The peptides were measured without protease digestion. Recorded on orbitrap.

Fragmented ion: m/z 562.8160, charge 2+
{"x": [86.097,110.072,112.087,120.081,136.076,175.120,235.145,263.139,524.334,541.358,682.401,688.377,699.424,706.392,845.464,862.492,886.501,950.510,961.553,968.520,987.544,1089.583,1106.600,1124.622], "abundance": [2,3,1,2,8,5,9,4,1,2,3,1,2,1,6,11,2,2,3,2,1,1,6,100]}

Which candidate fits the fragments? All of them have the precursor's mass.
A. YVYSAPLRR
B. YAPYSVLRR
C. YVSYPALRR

A; YVYSAPLRR. Per candidate, the matched b and y ions number 7 for A, 3 for B and 5 for C.

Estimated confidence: 99%
What each peak is:
* 175.120 = y_1
* 541.358 = y_4
* 699.424 = y_6
* 862.492 = y_7
* 961.553 = y_8
* 263.139 = b_2
* 950.510 = b_8
* 524.334 = y_4-NH3
* 682.401 = y_6-NH3
* 845.464 = y_7-NH3
* 235.145 = a_2
* 1124.622 = p
* 86.097 = imm(L/I)
* 112.087 = imm(R-NH3)
* 136.076 = imm(Y)